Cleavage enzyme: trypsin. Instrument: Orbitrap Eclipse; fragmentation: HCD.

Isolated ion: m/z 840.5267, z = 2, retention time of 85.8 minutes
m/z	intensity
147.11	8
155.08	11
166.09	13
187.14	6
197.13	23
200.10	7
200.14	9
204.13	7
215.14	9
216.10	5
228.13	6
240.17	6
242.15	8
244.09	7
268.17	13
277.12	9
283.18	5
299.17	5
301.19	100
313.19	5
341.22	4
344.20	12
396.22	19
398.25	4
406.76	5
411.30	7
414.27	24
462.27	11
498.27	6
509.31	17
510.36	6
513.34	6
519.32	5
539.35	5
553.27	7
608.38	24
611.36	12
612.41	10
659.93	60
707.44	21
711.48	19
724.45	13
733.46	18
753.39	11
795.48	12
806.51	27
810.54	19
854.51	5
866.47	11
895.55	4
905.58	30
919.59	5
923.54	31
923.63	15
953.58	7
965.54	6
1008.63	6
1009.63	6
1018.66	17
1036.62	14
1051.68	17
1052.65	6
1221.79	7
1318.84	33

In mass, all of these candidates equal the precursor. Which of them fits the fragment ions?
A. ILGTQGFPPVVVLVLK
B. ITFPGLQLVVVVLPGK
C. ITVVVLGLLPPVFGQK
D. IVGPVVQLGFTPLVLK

B
Matched b and y ions: 1 for A, 15 for B, 3 for C and 2 for D.

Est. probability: 99%
Labelled peaks:
147.11: y1
204.13: y2
301.19: y3
414.27: y4
513.34: y5
612.41: y6
711.48: y7
810.54: y8
923.63: y9
1051.68: y10
1221.79: y12
1318.84: y13
659.93: y13^2
733.46: y14^2
215.14: b2
283.18: y3-18
197.13: b2-18
344.20: b3-18
498.27: b5-18
611.36: b6-18
187.14: a2
155.08: PG internal
242.15: LQ internal
268.17: PGL internal
299.17: GLQ internal
341.22: QLV internal
396.22: PGLQ internal
411.30: LVVV internal
509.31: PGLQL internal
608.38: PGLQLV internal